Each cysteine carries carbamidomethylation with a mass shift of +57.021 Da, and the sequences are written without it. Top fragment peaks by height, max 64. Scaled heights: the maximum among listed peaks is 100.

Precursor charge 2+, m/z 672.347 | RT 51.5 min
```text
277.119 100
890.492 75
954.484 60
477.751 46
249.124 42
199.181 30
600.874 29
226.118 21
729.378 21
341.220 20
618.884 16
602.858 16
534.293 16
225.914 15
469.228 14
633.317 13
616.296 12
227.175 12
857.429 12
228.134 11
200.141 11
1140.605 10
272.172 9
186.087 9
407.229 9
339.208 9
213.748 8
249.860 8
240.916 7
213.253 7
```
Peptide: FELPQLFFM(+15.99)R (0.75); alternatively FELPQIFFM(+15.99)R (0.25)
Neutral mass: 1342.679 Da
Identified fragments (top candidate): 226.118 -> int PQ | 249.124 -> a2 | 277.119 -> b2 | 469.228 -> y3 | 477.751 -> y7 2+ | 534.293 -> y8 2+ | 616.296 -> y4 | 729.378 -> y5 | 857.429 -> y6 | 890.492 -> y7-CH4SO | 954.484 -> y7

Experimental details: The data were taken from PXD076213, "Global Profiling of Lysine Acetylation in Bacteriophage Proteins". The peptides come from proteins digested with trypsin. The fragmentation method was HCD, and the measurements were made on Q Exactive HF.